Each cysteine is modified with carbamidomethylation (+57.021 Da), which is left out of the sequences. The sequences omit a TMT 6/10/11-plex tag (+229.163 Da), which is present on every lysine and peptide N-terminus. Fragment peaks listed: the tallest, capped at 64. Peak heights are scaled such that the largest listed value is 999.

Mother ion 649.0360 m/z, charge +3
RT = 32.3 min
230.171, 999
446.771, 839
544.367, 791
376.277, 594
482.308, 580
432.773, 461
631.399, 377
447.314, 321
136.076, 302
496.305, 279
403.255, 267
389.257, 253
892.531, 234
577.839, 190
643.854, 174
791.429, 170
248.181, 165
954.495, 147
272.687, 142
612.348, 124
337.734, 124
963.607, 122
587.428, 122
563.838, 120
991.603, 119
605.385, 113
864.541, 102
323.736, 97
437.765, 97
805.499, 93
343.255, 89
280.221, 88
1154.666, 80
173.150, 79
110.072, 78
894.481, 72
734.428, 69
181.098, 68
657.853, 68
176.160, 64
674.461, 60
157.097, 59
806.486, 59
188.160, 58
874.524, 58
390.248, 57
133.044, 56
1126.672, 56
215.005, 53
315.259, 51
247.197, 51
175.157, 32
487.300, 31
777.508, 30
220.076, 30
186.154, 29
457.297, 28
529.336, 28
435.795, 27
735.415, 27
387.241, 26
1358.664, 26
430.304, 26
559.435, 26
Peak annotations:
376.277: y1
447.314: y2
544.367: y3
272.687: y3^2
631.399: y4
791.429: y5
954.495: y6
1358.664: y10
587.428: b1
674.461: b2
337.734: b2^2
805.499: b3
403.255: b3^2
892.531: b4
446.771: b4^2
991.603: b5
496.305: b5^2
1154.666: b6
577.839: b6^2
657.853: b7^2
874.524: b4-H2O
437.765: b4-H2O^2
487.300: b5-H2O^2
559.435: a1
777.508: a3
864.541: a4
963.607: a5
1126.672: a6
133.044: immonium C(cam)
136.076: immonium Y
230.171: tag ion
Possible sequences:
* KSMSVYCSPAK (confidence 0.99)
Mods: only the fixed ones; Share of listed intensity explained: 67%; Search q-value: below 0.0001; From protein: Sarcoplasmic/endoplasmic reticulum calcium ATPase 1 (Atp2a1, Q8R429); Organism: Mus musculus; Order taken from the database: none

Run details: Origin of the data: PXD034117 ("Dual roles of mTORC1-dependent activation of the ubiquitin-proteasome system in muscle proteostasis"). Sample species: Mus musculus. Experimental condition: material: skeletal muscle. Digested with trypsin. MS/MS acquired on Q Exactive HF.